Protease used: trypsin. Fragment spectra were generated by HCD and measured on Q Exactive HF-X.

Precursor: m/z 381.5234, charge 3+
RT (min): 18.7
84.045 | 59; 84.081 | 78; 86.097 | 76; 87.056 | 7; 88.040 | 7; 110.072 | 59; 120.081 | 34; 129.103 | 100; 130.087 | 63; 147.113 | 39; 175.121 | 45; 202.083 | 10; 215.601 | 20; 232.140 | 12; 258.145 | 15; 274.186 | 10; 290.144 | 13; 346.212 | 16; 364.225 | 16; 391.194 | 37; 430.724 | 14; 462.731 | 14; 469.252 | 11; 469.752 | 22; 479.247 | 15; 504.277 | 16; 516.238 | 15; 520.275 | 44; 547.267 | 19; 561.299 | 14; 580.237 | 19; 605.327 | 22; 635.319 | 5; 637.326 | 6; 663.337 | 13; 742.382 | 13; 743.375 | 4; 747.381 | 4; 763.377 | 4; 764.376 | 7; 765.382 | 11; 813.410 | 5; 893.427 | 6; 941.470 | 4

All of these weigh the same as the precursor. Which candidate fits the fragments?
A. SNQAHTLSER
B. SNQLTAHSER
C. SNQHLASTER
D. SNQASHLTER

Candidate A, SNQAHTLSER. Matches (b and y ions) = 8 for A, 5 for B, 4 for C and 5 for D.

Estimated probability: 0.99
Identified fragments:
84.05,immonium E-H2O
86.10,immonium L/I
87.06,immonium N
110.07,immonium H
175.12,y1
202.08,b2
391.19,y3
462.73,y8-NH3^2+
504.28,y4
605.33,y5
742.38,y6
813.41,y7
941.47,y8